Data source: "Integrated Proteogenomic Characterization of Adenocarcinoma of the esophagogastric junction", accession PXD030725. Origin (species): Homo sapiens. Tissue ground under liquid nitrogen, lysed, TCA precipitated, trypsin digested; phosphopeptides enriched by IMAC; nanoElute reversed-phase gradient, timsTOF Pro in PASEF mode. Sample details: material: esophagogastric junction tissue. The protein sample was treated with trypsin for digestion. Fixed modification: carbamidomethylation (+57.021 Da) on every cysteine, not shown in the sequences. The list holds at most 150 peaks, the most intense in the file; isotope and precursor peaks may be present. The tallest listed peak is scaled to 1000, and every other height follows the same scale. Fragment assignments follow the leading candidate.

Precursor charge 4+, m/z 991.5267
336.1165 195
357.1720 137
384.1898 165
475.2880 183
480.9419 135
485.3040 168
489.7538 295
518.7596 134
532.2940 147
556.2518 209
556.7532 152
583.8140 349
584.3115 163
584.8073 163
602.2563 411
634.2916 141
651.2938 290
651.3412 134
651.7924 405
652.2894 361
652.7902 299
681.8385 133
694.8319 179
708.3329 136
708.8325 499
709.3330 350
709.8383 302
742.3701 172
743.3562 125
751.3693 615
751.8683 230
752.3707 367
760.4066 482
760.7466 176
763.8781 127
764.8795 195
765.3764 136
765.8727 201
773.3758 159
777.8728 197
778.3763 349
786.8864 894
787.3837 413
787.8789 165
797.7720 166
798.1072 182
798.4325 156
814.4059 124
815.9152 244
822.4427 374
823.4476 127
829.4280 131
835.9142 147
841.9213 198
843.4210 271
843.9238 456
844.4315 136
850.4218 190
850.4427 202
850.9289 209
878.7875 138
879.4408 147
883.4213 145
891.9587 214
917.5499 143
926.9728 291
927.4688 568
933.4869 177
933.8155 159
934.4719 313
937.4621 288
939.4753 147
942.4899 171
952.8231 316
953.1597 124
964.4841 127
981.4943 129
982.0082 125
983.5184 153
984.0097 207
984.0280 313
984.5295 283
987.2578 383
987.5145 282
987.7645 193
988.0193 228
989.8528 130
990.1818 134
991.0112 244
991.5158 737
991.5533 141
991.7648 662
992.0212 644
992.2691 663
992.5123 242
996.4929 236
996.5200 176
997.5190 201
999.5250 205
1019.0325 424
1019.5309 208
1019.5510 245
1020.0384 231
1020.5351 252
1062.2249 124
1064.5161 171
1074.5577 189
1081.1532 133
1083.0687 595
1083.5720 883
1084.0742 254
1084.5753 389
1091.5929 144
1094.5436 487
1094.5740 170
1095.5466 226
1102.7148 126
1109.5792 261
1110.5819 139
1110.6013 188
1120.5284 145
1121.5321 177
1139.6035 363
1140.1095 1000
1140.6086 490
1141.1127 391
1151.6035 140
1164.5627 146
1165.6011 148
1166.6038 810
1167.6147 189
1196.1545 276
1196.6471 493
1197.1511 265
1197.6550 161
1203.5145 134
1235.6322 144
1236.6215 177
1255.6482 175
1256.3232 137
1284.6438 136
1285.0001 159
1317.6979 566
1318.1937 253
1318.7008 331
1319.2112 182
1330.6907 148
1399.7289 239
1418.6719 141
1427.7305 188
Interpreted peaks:
m/z 760.4066: y6
m/z 934.4719: y8 +SS
m/z 1120.5284: y10 +GE
m/z 841.9213: y15 2+
m/z 926.9728: y17 2+ +AV
m/z 983.5184: y18 2+ +L
m/z 1019.0325: y19 2+ +A
m/z 1083.0687: y20 2+ +Q
m/z 1139.6035: y21 2+ +L
m/z 1196.1545: y22 2+ +I
m/z 797.7720: y22 3+
m/z 1317.6979: y25 2+ +N(+0.98)GA
m/z 878.7875: y25 3+
m/z 1427.7305: y27 2+ +GY
m/z 989.8528: y28 3+ +L
m/z 822.4427: b8
m/z 996.5200: b10 +SS
m/z 1109.5792: b11 +L
m/z 1166.6038: b12 +G
m/z 583.8140: b12 2+
m/z 751.3693: b15 2+ +YN(+0.98)G
m/z 786.8864: b16 2+ +A
m/z 843.4210: b17 2+ +I
m/z 999.5250: b20 2+ +LQA
m/z 1091.5929: b22 2+ +LA
m/z 743.3562: y6-NH3
m/z 829.4280: y7-H2O
m/z 708.3329: y13-NH3 2+
m/z 764.8795: y14-NH3 2+
m/z 1074.5577: y20-NH3 2+
m/z 489.7538: b10-H2O 2+
m/z 742.3701: b15-H2O 2+
m/z 777.8728: b16-H2O 2+
m/z 778.3763: b16-NH3 2+
m/z 987.2578: precursor-NH3 4+
m/z 991.5158: precursor 4+
m/z 336.1165: int GYN(+0.98)
m/z 584.3115: b12 2+ isotope
m/z 751.8683: b15 2+ isotope
m/z 752.3707: b15 2+ 2nd isotope
m/z 765.3764: y14-NH3 2+ isotope
m/z 765.8727: y14-NH3 2+ 2nd isotope
m/z 787.3837: b16 2+ isotope
m/z 787.8789: b16 2+ 2nd isotope
m/z 798.1072: y22 3+ isotope
m/z 823.4476: b8 isotope
m/z 843.9238: b17 2+ isotope
m/z 844.4315: b17 2+ 2nd isotope
m/z 927.4688: y17 2+ isotope
m/z 984.0280: y18 2+ isotope
m/z 984.5295: y18 2+ 2nd isotope
m/z 987.5145: precursor-NH3 4+ isotope
m/z 987.7645: precursor-NH3 4+ 2nd isotope
m/z 988.0193: precursor-NH3 4+ 3rd isotope
m/z 990.1818: y28 3+ isotope
m/z 991.7648: precursor 4+ isotope
m/z 992.0212: precursor 4+ 2nd isotope
m/z 992.2691: precursor 4+ 3rd isotope
m/z 997.5190: b10 isotope
m/z 1019.5309: y19 2+ isotope
m/z 1020.0384: y19 2+ 2nd isotope
m/z 1020.5351: y19 2+ 3rd isotope
m/z 1083.5720: y20 2+ isotope
m/z 1084.0742: y20 2+ 2nd isotope
m/z 1084.5753: y20 2+ 3rd isotope
m/z 1110.5819: b11 isotope
m/z 1121.5321: y10 isotope
m/z 1167.6147: b12 isotope
m/z 1196.6471: y22 2+ isotope
m/z 1197.1511: y22 2+ 2nd isotope
m/z 1197.6550: y22 2+ 3rd isotope
m/z 1318.1937: y25 2+ isotope
m/z 1318.7008: y25 2+ 2nd isotope
m/z 1319.2112: y25 2+ 3rd isotope
Candidate: LSAQLTHASSLGYN(+0.98)GAILQALAVHLALQGESSSEHFLK
Probability: 85%
Mods: deamidation on N14
Precursor mass error: +6.0 ppm
Explained intensity: 59%
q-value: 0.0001
Source protein: ADP-ribosylhydrolase ARH3 (ADPRS, Q9NX46)
Organism: Homo sapiens
Precursor neutral mass: 3962.078 Da
Order not shown by the fragments: L1-A8, N14-G15, H24-Q28, G29-E30, S33-K38